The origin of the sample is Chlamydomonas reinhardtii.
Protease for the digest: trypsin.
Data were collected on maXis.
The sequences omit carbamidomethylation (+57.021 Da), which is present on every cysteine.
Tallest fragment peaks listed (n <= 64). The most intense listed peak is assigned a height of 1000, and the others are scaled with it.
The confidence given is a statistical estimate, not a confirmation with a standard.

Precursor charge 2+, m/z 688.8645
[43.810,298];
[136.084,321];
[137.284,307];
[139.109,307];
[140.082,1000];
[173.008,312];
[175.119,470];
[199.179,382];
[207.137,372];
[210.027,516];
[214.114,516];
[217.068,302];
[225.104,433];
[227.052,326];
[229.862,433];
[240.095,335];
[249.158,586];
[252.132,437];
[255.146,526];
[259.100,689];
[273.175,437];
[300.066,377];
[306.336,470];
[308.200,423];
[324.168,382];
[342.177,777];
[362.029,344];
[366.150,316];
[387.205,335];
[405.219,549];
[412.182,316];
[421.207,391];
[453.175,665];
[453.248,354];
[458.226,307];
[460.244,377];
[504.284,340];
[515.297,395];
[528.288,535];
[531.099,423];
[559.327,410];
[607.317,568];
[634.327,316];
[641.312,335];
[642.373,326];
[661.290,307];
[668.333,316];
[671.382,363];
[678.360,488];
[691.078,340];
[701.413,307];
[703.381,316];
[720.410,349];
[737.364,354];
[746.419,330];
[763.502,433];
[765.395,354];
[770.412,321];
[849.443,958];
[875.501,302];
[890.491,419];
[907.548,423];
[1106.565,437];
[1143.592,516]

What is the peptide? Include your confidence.
GSNLRELFTSPR 99%

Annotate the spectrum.
  849.443 y7
  342.177 y3-NH3
  259.100 b3
  607.317 y5
  528.288 b5
  255.146 y2-NH3
  175.119 y1
  460.244 y4
  720.410 y6
  770.412 b7
  703.381 y6-NH3

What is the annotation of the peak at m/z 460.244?
The peak at m/z 460.244 comes from y4, that is, the last 4 residues (TSPR), charge 1+.